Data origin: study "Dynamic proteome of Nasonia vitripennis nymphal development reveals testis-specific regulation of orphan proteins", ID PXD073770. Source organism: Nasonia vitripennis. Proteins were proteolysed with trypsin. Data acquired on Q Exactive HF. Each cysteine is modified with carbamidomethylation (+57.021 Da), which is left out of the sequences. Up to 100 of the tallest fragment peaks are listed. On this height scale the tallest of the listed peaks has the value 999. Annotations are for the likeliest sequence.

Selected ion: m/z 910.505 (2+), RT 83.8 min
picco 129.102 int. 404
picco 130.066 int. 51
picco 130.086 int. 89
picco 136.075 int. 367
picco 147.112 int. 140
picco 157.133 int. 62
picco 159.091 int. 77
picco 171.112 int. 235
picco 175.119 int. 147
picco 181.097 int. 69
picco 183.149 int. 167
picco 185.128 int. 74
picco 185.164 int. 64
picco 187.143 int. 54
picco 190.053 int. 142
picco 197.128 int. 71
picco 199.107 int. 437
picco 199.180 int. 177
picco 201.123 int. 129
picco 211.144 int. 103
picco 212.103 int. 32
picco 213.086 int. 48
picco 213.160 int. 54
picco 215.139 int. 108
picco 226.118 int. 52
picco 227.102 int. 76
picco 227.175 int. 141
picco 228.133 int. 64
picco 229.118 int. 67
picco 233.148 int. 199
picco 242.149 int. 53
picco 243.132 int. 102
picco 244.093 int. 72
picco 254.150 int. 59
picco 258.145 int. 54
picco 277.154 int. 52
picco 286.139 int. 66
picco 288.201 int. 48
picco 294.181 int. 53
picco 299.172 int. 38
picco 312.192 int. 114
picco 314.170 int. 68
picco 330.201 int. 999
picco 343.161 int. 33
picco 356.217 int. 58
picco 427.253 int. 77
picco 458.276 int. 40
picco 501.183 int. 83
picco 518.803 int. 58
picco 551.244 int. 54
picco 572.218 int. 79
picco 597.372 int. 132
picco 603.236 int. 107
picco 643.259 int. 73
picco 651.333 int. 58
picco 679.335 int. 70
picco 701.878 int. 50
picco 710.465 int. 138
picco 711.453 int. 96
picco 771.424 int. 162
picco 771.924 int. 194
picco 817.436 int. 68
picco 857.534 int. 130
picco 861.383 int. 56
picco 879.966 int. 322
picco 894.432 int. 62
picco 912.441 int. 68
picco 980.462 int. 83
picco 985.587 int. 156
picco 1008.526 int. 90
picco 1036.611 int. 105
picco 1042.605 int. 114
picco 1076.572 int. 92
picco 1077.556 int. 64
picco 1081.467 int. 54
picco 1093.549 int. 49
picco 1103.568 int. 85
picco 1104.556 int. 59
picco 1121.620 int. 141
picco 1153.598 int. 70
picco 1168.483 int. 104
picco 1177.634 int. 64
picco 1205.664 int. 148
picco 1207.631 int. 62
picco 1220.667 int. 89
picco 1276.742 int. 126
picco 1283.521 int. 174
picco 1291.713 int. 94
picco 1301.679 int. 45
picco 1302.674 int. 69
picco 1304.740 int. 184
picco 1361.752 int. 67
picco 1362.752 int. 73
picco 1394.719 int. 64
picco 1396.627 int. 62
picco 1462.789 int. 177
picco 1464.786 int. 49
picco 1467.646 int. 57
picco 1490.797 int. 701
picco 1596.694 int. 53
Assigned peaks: 136.075 immonium Y, 215.139 y2-H2O, 233.148 y2, 286.139 internal VGE, 312.192 y3-H2O, 330.201 y3, 597.372 b5, 710.465 b6, 857.534 b7, 985.587 b8, 1042.605 b9, 1205.664 b10, 1276.742 a11, 1304.740 b11, 1361.752 b12, 1362.752 b12 13C, 1490.797 b13
Likeliest peptide: LRDVILFQGYVGEPTL, confident
Matched intensity: 33% | Protein: Serpin domain-containing protein (A0A7M7LQ85) | Species: Nasonia vitripennis | Measured neutral mass: 1818.995 Da | Order not fixed by the main ion series: L1-I5, T15-L16